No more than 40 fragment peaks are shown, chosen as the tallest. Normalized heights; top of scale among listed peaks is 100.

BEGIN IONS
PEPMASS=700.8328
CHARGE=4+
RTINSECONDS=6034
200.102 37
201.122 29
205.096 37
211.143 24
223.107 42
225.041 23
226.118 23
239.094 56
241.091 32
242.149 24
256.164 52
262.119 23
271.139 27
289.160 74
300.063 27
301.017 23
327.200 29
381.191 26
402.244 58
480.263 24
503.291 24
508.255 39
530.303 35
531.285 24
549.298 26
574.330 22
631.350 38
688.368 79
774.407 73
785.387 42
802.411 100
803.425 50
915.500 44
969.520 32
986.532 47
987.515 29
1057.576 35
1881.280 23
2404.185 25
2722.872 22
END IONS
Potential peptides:
  GFGFVEM[Oxidation]SSDSEAQAAIAALNGTQLGGR, 0.90
Modified residues: oxidation on M7; Molecular formula: C118H186N34O43S; Monoisotopic mass: 2799.3134 Da; Error: -4.0 ppm; Bonds covered: 12 of 27; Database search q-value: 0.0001; Protein match: Putative RNA-binding protein RbpA (rbpA, A0A0K2GGK5); Organism: Nitrospira moscoviensis; Observed mass: 2799.302 Da; Order not shown by the fragments: G1-F2, F4-V5, E6-I17, G26-R28
Annotation: 289.160 [y3+ +GGR], 402.244 [y4+ +L], 530.303 [y5+ +Q], 631.350 [y6+ +T], 688.368 [y7+ +G], 802.411 [y8+ +N], 915.500 [y9+ +L], 986.532 [y10+ +A], 1057.576 [y11+ +A], 205.096 [b2+ +GF], 262.119 [b3+ +G], 508.255 [b5+ +FV], 785.387 [y8-NH3+], 969.520 [y10-NH3+], 200.102 [int(AQ)], 242.149 [int(QL)], 256.164 [int(AAI)], 271.139 [int(AQA)], 327.200 [int(AAIA)]

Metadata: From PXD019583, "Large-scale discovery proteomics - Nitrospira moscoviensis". Material from Nitrospira moscoviensis was analysed. The sample: run type: fraction series; strain: M-1; genome: NZ_CP011801.1; material: cells; medium: NOB mineral salts medium with nitrite; setting: membrane bioreactor, steady state; extract: soluble protein fraction, high pH reversed-phase fractionated; fraction: high pH fraction 7. Digestion enzyme: trypsin. Source instrument: Q Exactive.